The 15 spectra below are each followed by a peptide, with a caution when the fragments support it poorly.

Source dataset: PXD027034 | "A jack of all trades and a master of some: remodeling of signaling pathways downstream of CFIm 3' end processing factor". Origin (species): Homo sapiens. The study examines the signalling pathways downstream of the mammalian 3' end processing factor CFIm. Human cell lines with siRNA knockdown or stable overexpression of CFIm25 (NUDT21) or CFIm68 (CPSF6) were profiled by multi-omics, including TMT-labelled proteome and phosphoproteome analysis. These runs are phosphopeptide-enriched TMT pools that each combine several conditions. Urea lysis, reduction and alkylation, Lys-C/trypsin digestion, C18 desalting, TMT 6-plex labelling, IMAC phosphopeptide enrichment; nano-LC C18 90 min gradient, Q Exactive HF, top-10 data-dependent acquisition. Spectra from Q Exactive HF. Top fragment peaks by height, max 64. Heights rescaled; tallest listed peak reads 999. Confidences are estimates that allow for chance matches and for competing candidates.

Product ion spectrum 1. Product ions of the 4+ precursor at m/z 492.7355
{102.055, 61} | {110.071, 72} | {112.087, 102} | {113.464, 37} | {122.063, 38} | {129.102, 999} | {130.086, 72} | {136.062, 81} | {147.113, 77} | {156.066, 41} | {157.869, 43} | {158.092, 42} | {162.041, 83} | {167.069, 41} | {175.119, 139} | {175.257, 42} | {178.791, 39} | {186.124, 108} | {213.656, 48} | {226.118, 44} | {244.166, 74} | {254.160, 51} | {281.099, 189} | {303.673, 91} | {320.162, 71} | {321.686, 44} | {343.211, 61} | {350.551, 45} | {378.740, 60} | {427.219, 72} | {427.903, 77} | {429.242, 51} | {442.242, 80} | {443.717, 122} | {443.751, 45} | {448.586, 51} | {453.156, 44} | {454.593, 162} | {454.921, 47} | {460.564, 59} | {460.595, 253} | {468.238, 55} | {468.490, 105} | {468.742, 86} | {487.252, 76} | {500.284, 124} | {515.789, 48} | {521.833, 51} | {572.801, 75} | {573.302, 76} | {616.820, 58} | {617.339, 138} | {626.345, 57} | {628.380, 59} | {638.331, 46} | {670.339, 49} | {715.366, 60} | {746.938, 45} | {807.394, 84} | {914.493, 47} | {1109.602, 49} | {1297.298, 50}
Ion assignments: 147.11 [y1 +K] | 244.17 [y2 +P] | 429.24 [y4 +QG] | 500.28 [y5 +A] | 628.38 [y6 +K] | 378.74 [y7++ +K] | 572.80 [y11++] | 442.24 [b6] | 129.10 [y1-H2O] | 130.09 [y1-NH3] | 807.39 [y18-H3PO4++] | 320.16 [b9-H3PO4++] | 468.24 [precursor-H3PO4++++] | 468.49 [precursor-H3PO4++++ M+1] | 468.74 [precursor-H3PO4++++ M+2] | 573.30 [y11++ M+1]
Ranked matches:
1. AGKGGAAS[+79.9663]GSDSADKKAQGPK (0.70)
2. AGKGGAASGS[+79.9663]DSADKKAQGPK (0.20)
Precursor neutral mass: 1966.913 Da

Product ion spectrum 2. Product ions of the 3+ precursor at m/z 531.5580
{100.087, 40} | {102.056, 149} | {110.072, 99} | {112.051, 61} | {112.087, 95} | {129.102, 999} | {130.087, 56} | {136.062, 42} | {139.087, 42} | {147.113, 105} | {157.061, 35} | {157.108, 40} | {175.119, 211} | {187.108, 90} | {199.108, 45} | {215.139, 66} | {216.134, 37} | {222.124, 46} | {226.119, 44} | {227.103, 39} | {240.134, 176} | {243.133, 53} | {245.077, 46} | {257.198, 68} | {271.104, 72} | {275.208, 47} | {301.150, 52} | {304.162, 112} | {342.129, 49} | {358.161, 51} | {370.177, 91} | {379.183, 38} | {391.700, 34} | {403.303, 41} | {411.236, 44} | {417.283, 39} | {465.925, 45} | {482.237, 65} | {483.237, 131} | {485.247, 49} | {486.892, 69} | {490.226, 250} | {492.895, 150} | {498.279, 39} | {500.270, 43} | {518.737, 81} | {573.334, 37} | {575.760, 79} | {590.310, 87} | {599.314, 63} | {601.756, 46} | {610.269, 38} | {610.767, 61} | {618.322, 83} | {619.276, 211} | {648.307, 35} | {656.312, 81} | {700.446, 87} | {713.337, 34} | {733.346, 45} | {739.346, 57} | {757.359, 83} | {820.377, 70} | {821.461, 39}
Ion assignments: 175.12 [y1 +R] | 304.16 [y2 +E] | 490.23 [y4 +GE] | 618.32 [y5 +K] | 733.35 [y6 +D] | 820.38 [y7 +S] | 157.11 [y1-H2O] | 301.15 [y5-NH3++] | 518.74 [y9-H3PO4++] | 575.76 [y10-H3PO4++] | 619.28 [y11-H3PO4++] | 240.13 [b2-H2O] | 102.06 [a1] | 112.09 [immonium R-NH3]
Ranked matches:
1. EKSNS[+79.9663]FSDKGEER (0.90)
Precursor neutral mass: 1591.652 Da

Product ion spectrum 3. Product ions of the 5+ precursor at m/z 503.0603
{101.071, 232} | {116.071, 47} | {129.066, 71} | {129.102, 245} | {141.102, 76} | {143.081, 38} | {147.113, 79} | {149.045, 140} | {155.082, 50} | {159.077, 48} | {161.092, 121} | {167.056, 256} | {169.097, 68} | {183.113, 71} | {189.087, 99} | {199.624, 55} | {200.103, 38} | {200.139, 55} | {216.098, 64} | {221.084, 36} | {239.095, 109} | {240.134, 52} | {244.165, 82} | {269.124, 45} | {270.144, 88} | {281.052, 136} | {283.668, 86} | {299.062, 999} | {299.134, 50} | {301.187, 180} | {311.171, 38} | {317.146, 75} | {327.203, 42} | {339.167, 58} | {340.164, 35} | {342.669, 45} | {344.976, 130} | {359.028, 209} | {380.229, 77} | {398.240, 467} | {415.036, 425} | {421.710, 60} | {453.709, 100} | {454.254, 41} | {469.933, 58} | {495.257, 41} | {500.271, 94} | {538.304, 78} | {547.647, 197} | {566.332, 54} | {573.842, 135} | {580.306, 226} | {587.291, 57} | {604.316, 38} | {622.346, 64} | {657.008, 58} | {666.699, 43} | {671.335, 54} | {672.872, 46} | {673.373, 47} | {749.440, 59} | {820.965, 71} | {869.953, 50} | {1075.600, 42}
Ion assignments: no assignments
Ranked matches: unassigned
Precursor neutral mass: 2510.265 Da

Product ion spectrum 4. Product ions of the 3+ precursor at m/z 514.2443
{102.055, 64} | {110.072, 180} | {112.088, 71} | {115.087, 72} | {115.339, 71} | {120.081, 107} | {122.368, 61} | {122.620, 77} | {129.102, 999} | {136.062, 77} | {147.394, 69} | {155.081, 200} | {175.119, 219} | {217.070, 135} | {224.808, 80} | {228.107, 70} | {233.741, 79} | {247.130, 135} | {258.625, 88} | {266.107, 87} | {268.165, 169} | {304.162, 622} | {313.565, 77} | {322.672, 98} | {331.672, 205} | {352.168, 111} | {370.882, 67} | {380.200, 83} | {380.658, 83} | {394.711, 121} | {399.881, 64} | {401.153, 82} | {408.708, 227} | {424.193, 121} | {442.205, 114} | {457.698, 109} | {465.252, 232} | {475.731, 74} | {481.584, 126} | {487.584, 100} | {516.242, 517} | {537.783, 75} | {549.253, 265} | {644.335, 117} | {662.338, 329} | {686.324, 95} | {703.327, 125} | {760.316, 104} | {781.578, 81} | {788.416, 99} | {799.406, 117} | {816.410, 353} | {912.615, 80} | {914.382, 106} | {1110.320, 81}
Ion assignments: 175.12 [y1 +R] | 304.16 [y2 +E] | 516.24 [y4 +PD] | 258.63 [y4++] | 644.34 [y5 +K] | 322.67 [y5++] | 442.21 [b4-H3PO4] | 686.32 [b6-H3PO4] | 799.41 [b7-H3PO4] | 102.06 [a1] | 481.58 [precursor-H3PO4+++] | 112.09 [immonium R-NH3] | 120.08 [immonium F]
Ranked matches:
1. ESRS[+79.9663]PFLKPDER (0.85)
2. ES[+79.9663]RSPFLKPDER (0.15)
Precursor neutral mass: 1539.711 Da

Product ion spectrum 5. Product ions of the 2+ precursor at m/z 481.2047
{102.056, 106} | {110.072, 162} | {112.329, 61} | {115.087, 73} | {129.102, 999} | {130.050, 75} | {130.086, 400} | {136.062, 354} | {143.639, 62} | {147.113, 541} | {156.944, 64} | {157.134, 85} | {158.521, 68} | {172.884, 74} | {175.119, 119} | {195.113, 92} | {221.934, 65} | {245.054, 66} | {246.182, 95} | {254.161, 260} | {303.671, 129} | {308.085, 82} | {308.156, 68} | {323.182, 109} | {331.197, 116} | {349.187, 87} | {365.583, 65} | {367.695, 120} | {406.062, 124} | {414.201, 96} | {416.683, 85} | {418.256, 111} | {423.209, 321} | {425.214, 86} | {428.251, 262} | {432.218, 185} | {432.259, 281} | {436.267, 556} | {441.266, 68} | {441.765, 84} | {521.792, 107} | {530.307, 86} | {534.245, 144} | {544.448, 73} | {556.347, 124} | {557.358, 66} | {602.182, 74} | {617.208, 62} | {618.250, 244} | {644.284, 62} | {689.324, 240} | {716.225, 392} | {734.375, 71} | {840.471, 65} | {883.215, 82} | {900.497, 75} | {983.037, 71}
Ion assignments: no assignments
Ranked matches: no confident match
Precursor neutral mass: 960.395 Da

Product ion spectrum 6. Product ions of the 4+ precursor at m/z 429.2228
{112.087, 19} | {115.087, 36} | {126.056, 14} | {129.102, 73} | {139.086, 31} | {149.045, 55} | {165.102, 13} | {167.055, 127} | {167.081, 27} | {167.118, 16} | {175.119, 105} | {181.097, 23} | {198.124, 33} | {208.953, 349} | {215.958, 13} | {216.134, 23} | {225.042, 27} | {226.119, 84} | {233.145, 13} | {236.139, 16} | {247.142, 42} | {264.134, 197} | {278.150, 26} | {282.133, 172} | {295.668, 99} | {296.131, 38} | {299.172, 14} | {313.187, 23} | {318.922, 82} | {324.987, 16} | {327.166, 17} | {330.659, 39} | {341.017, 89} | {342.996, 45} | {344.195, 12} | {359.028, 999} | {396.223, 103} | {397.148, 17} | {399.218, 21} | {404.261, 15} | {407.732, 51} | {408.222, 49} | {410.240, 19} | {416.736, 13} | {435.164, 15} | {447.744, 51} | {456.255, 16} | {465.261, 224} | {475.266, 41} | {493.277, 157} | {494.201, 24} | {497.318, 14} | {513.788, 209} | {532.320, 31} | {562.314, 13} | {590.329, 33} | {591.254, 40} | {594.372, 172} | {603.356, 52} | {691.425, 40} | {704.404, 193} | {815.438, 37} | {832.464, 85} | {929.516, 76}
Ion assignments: 175.12 [y1 +R] | 404.26 [y3 +TK] | 532.32 [y4 +Q] | 603.36 [y5 +A] | 704.40 [y6 +T] | 832.46 [y7 +Q] | 416.74 [y7++] | 929.52 [y8 +P] | 465.26 [y8++] | 513.79 [y9++ +P] | 562.31 [y10++ +P] | 216.13 [b2 +SK] | 397.15 [b3 +T[+79.9663]] | 494.20 [b4 +P] | 591.25 [b5 +P] | 296.13 [b5++] | 815.44 [y7-NH3] | 407.73 [y7-H2O++] | 408.22 [y7-NH3++] | 456.26 [y8-H2O++] | 198.12 [b2-H2O] | 299.17 [b3-H3PO4] | 396.22 [b4-H3PO4] | 493.28 [b5-H3PO4] | 247.14 [b5-H3PO4++] | 590.33 [b6-H3PO4] | 295.67 [b6-H3PO4++] | 344.20 [b7-H3PO4++] | 327.17 [internal PQT] | 112.09 [immonium R-NH3]
Ranked matches:
1. SKT[+79.9663]PPPPPQTAQTKR (0.80)
2. S[+79.9663]KTPPPPPQTAQTKR (0.20)
Precursor neutral mass: 1712.862 Da

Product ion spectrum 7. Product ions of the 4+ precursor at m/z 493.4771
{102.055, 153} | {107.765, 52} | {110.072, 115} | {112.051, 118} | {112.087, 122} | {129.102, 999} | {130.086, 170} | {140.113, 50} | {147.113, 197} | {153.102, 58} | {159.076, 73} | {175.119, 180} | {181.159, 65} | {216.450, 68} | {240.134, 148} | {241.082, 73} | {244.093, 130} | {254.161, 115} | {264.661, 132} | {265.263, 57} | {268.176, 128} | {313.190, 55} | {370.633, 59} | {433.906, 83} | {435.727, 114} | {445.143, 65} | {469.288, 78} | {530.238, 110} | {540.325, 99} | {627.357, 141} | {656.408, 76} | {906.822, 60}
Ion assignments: no assignments
Ranked matches: unassigned
Precursor neutral mass: 1969.879 Da

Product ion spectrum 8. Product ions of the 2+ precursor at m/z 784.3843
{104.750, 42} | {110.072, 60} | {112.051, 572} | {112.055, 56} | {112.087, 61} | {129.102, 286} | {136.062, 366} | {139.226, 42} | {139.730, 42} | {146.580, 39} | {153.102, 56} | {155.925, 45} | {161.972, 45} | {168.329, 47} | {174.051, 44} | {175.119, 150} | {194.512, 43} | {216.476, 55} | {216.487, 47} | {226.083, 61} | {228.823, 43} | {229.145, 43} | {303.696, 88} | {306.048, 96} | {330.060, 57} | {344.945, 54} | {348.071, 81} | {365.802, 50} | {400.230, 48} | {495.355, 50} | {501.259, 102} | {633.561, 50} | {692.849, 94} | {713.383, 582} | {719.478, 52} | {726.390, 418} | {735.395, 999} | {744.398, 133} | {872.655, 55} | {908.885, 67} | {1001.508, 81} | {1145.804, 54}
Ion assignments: no assignments
Ranked matches: unknown
Precursor neutral mass: 1566.754 Da

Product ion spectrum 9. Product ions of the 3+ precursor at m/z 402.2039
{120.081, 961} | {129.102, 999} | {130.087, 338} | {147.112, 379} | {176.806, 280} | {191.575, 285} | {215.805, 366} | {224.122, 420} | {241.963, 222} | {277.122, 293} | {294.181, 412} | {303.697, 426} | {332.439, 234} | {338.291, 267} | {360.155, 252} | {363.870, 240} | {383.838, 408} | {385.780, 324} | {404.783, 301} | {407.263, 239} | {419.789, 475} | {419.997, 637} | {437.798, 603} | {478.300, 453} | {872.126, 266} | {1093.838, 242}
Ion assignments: 147.11 [y1 +K] | 294.18 [y2 +F] | 407.26 [y3 +L] | 478.30 [y4 +A] | 129.10 [b2++ +KK] | 130.09 [y1-NH3] | 120.08 [immonium F]
Ranked matches:
1. KKSS[+79.9663]SEALFK (0.35)
2. KKSSS[+79.9663]EALFK (0.30)
3. KKS[+79.9663]SSEALFK (0.30)
Precursor neutral mass: 1203.590 Da

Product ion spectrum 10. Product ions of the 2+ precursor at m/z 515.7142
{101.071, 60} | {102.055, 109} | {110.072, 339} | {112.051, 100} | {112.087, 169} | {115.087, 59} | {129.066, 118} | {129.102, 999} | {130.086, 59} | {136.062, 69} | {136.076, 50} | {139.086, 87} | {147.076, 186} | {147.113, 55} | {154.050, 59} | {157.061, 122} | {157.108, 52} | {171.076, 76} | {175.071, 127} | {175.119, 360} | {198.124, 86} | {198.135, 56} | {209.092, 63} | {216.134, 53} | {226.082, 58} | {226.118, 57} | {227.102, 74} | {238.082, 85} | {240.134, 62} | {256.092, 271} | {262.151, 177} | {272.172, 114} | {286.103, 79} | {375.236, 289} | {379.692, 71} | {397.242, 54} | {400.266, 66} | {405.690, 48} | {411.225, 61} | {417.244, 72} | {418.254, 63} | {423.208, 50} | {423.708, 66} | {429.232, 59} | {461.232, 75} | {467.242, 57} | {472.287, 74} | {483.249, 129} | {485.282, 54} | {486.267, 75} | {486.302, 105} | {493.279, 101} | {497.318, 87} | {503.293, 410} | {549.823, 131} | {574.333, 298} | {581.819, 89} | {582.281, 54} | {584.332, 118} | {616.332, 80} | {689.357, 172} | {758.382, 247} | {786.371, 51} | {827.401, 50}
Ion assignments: 175.12 [y1 +R] | 262.15 [y2 +S] | 375.24 [y3 +L] | 503.29 [y4 +Q] | 574.33 [y5 +A] | 689.36 [y6 +D] | 175.07 [b2 +SS] | 157.11 [y1-H2O] | 485.28 [y4-H2O] | 486.27 [y4-NH3] | 758.38 [y7-H3PO4] | 379.69 [y7-H3PO4++] | 423.21 [y8-H3PO4++] | 157.06 [b2-H2O] | 147.08 [a2] | 101.07 [immonium Q] | 112.09 [immonium R-NH3]
Ranked matches:
1. SSS[+79.9663]DAQLSR (0.95)
Precursor neutral mass: 1029.414 Da

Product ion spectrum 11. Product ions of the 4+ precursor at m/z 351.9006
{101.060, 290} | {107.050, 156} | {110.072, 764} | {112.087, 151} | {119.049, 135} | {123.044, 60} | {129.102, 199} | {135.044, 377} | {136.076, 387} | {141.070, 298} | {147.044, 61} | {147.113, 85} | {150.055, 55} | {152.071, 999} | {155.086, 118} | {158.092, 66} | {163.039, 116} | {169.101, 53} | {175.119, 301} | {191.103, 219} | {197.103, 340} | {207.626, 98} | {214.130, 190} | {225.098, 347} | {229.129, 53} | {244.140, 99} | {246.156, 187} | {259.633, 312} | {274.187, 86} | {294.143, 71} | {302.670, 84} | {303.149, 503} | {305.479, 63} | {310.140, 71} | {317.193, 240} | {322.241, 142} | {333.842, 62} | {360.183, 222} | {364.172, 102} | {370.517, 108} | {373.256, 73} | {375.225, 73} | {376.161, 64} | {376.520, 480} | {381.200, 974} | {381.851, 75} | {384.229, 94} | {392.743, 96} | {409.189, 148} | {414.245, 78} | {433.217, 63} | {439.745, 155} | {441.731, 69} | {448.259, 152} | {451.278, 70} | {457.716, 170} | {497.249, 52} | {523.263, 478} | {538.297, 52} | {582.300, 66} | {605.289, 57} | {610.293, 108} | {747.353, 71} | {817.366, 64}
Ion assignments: no assignments
Ranked matches: not identified
Precursor neutral mass: 1403.573 Da

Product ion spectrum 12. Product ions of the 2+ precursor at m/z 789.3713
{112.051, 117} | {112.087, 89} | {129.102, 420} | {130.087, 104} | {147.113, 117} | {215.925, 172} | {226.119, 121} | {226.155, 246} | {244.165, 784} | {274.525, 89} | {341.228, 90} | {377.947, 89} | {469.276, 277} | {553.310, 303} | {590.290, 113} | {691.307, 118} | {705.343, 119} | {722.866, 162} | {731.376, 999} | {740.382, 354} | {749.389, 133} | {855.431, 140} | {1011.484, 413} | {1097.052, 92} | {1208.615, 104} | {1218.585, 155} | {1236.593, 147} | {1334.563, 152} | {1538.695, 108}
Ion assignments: no assignments
Ranked matches: unknown
Precursor neutral mass: 1576.728 Da

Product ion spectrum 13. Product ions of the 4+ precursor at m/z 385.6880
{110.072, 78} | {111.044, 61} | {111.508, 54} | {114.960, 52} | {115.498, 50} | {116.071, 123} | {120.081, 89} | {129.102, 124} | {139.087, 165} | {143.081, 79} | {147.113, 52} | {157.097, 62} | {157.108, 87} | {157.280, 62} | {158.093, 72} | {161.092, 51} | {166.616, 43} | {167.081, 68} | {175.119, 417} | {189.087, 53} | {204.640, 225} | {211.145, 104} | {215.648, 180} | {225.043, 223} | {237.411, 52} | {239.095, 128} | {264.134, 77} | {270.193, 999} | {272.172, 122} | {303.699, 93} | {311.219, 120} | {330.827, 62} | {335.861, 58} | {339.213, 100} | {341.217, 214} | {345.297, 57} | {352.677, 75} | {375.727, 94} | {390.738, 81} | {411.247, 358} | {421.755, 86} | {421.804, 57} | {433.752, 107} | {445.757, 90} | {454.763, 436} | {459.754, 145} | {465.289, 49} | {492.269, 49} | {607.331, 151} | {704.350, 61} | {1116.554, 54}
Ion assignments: 175.12 [y1 +R] | 341.22 [y5++] | 270.19 [b2 +RL] | 157.11 [y1-H2O] | 158.09 [y1-NH3] | 375.73 [y6-H3PO4++] | 411.25 [y7-H3PO4++] | 454.76 [y8-H3PO4++] | 339.21 [b3-H3PO4]
Ranked matches:
1. RLS[+79.9663]PSAS[+79.9663]PPRRR (0.90)
2. RLSPS[+79.9663]AS[+79.9663]PPRRR (0.05)
Precursor neutral mass: 1538.723 Da

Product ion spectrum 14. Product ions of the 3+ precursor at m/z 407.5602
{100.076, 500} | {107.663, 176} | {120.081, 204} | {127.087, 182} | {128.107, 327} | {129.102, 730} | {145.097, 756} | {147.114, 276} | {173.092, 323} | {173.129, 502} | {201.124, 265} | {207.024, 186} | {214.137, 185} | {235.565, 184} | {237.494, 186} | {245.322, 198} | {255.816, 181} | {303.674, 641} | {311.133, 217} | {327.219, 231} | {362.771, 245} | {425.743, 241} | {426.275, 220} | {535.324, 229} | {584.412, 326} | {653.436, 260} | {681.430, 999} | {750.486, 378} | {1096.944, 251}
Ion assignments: no assignments
Ranked matches: no peptide assigned
Precursor neutral mass: 1219.659 Da

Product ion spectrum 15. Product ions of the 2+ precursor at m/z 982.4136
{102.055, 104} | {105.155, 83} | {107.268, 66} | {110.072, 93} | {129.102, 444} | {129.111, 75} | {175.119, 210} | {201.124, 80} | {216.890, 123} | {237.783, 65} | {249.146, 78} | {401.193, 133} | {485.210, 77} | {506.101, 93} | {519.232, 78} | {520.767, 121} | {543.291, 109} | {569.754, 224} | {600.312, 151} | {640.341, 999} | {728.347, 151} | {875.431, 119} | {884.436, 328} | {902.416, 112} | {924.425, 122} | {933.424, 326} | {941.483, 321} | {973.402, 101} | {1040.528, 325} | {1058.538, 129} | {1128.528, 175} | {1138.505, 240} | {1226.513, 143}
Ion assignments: no assignments
Ranked matches: not identified
Precursor neutral mass: 1962.813 Da